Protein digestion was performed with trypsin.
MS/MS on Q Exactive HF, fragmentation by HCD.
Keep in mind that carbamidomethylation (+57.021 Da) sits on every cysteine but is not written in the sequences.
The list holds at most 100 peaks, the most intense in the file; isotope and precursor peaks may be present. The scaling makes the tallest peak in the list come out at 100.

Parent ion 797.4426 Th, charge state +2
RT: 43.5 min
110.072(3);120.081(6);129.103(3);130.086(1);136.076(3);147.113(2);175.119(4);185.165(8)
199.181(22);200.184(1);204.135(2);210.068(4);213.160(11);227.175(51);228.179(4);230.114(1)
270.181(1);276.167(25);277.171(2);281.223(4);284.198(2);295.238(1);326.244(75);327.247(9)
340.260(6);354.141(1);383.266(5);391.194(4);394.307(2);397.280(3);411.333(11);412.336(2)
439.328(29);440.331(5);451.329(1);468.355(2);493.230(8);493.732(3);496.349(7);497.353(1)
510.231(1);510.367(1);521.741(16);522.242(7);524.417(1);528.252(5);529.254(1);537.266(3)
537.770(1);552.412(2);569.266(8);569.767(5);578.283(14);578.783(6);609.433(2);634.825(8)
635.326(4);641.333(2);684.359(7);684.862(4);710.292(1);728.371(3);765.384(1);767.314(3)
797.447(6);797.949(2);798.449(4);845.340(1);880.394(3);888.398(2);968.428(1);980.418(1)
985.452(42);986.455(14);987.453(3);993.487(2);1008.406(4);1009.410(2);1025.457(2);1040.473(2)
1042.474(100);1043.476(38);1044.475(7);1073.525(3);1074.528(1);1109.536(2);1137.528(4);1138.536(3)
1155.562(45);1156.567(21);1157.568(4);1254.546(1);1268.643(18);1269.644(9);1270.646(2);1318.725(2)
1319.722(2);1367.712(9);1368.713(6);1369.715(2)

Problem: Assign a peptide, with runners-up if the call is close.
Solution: LIVIIGPCSIHDTR (0.99)

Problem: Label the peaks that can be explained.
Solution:
- 110.072: imm H
- 175.119: y(1)
- 185.165: internal IV-CO
- 199.181: a(2)
- 200.184: a(2)+i
- 213.160: internal IV
- 227.175: b(2)
- 228.179: b(2)+i
- 276.167: y(2)
- 277.171: y(2)+i
- 284.198: internal IIG
- 326.244: b(3)
- 327.247: b(3)+i
- 354.141: internal HDT
- 383.266: internal VIIG
- 391.194: y(3)
- 411.333: a(4)
- 412.336: a(4)+i
- 439.328: b(4)
- 440.331: b(4)+i
- 493.230: y(8)²⁺
- 493.732: y(8)²⁺+i
- 521.741: y(9)²⁺
- 522.242: y(9)²⁺+i
- 524.417: a(5)
- 528.252: y(4)
- 529.254: y(4)+i
- 552.412: b(5)
- 578.283: y(10)²⁺
- 578.783: y(10)²⁺+i
- 609.433: b(6)
- 634.825: y(11)²⁺
- 635.326: y(11)²⁺+i
- 641.333: y(5)
- 684.359: y(12)²⁺
- 684.862: y(12)²⁺+i
- 710.292: internal PCSIHD
- 728.371: y(6)
- 797.447: precursor²⁺
- 797.949: precursor²⁺+i
- 798.449: precursor²⁺+2i
- 888.398: y(7)
- 968.428: y(8)-NH3
- 985.452: y(8)
- 986.455: y(8)+i
- 987.453: y(8)+2i
- 1025.457: y(9)-NH3
- 1042.474: y(9)
- 1043.476: y(9)+i
- 1044.475: y(9)+2i
- 1155.562: y(10)
- 1156.567: y(10)+i
- 1157.568: y(10)+2i
- 1268.643: y(11)
- 1269.644: y(11)+i
- 1270.646: y(11)+2i
- 1318.725: b(12)
- 1319.722: b(12)+i
- 1367.712: y(12)
- 1368.713: y(12)+i
- 1369.715: y(12)+2i

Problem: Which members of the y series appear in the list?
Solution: y1, y2, y3, y4, y5, y6, y7, y8, y9, y10, y11 and y12.

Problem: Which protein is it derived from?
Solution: Phospho-2-dehydro-3-deoxyheptonate aldolase (aroG, A0AAE5ZC10), residues 55 to 68; it is shared, with other genes numbering 1.

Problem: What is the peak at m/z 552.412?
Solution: mz=552.412; ion=b(5); description=the first 5 residues (LIVII), charge 1+